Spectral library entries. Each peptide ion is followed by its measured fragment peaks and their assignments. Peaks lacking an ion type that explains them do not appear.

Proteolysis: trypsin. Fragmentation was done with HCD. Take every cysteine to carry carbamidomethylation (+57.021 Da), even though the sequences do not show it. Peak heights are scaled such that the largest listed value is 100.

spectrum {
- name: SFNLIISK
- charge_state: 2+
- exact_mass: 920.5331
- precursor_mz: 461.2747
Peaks
84.08 [9%] (Imm-K-NH3)
86.10 [86%] (Imm-L/I)
87.06 [30%] (Imm-N)
120.08 [78%] (Imm-F)
129.10 [14%] (y1-H2O)
130.09 [7%] (y1-NH3)
147.11 [13%] (y1)
207.11 [100%] (a2)
216.13 [4%] (y2-H2O)
234.14 [22%] (y2)
235.11 [9%] (b2)
331.14 [2%] (b3-H2O)
341.22 [17%] (int NLI)
347.23 [15%] (y3)
349.15 [4%] (b3)
454.30 [2%] (int NLII)
573.40 [4%] (y5)
670.42 [4%] (y6-NH3)
687.44 [14%] (y6)
}
Posterior probability: 98%